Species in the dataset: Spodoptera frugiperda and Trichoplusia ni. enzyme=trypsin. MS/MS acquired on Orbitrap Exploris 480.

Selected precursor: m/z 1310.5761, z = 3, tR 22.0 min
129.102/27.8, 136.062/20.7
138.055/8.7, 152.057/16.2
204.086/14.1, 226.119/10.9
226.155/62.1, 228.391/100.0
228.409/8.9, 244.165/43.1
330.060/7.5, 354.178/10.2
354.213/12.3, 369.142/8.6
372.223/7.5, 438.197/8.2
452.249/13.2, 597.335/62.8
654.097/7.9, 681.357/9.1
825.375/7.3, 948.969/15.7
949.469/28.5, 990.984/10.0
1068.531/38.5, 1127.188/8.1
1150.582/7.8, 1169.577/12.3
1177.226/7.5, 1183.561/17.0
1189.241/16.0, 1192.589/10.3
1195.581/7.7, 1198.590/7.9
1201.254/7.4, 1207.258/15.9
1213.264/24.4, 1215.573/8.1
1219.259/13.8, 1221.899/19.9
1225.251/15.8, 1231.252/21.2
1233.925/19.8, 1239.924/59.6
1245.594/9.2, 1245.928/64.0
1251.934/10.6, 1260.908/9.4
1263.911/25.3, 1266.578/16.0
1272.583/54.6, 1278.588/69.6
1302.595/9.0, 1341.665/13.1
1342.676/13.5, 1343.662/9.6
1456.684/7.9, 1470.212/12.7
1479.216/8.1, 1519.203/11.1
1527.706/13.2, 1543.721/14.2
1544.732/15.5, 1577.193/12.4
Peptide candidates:
1. TS(ph)PSTPKPPEKPS(ph)S(ph)SPSTPQKSDTATPASTDGPAQPK - very weak
2. T(ph)SPSTPKPPEKPSS(ph)S(ph)PSTPQKSDTATPASTDGPAQPK - very weak
3. TSPST(ph)PKPPEKPS(ph)S(ph)SPSTPQKSDTATPASTDGPAQPK - very weak
4. T(ph)SPSTPKPPEKPS(ph)SS(ph)PSTPQKSDTATPASTDGPAQPK - very weak
Annotated peaks under the best match:
mz,ion
244.165,y2
372.223,y3
597.335,y6
1068.531,y11
1169.577,y12
1341.665,y14
1456.684,y15
1543.721,y16
948.969,y19 2+
129.102,y1-H2O
226.155,y2-H2O
354.213,y3-H2O
990.984,y20-NH3 2+
681.357,b7-H3PO4
949.469,y19 2+ isotope
1342.676,y14 isotope
1544.732,y16 isotope